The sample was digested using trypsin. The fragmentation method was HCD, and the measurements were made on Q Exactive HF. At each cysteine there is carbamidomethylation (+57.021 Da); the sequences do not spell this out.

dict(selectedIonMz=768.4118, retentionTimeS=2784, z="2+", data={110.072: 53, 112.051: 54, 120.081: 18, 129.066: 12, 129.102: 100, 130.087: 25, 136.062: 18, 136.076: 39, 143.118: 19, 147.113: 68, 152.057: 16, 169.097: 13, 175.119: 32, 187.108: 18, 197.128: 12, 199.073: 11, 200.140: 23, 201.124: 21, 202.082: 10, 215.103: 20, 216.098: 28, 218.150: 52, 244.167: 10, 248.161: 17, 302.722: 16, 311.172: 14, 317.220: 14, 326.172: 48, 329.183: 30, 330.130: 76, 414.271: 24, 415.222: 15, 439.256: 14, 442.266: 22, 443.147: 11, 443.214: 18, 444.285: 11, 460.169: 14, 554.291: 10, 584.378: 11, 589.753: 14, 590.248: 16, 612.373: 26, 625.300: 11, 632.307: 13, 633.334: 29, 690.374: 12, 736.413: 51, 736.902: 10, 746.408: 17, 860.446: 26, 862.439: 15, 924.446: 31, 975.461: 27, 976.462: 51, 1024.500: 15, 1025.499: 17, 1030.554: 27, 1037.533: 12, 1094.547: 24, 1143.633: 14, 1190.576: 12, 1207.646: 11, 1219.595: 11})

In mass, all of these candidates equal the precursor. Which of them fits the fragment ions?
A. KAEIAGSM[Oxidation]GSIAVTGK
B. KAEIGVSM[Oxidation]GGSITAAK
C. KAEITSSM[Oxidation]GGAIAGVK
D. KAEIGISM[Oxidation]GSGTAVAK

D, which is KAEIGISM[Oxidation]GSGTAVAK. Totals of matched b and y ions: 6 for A, 8 for B, 6 for C and 13 for D.

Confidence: 99%
What each peak is: 129.102 y1-18 | 130.087 y1-17 | 147.113 y1 | 200.140 b2 | 201.124 y2-17 | 202.082 internal GSG | 218.150 y2 | 311.172 b3-18 | 317.220 y3 | 329.183 b3 | 414.271 a4 | 442.266 b4 | 584.378 a6 | 612.373 b6 | 690.374 y8 | 736.413 parent-64^2 | 860.446 y10-64 | 924.446 y10 | 1030.554 y12-64 | 1037.533 y11 | 1094.547 y12 | 1143.633 y13-64 | 1207.646 y13 | 1219.595 b13